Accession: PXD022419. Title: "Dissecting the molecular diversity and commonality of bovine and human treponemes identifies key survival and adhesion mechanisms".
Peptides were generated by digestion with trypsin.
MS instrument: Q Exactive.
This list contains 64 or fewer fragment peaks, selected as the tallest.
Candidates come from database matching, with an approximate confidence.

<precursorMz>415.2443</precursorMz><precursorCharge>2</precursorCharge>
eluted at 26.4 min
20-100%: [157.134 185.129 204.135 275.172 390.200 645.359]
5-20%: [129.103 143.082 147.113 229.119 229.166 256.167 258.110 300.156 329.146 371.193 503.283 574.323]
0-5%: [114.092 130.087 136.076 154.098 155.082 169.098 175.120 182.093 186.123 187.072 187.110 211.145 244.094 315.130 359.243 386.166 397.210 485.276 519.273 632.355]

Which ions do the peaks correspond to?
147.113 y1, 204.135 y2, 275.172 y3, 390.200 y4, 503.283 y5, 574.323 y6, 645.359 y7, 185.129 b2, 256.167 b3, 129.103 y1-H2O, 130.087 y1-NH3, 186.123 y2-H2O, 187.110 y2-NH3, 485.276 y5-H2O, 157.134 a2, 143.082 int. AA, 187.072 int. DA, 229.119 int. ID, 244.094 int. DAG, 300.156 int. AID, 371.193 int. AAID

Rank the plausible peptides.
#1 AIAAIDAGK (99%)

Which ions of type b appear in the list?
b2 and b3.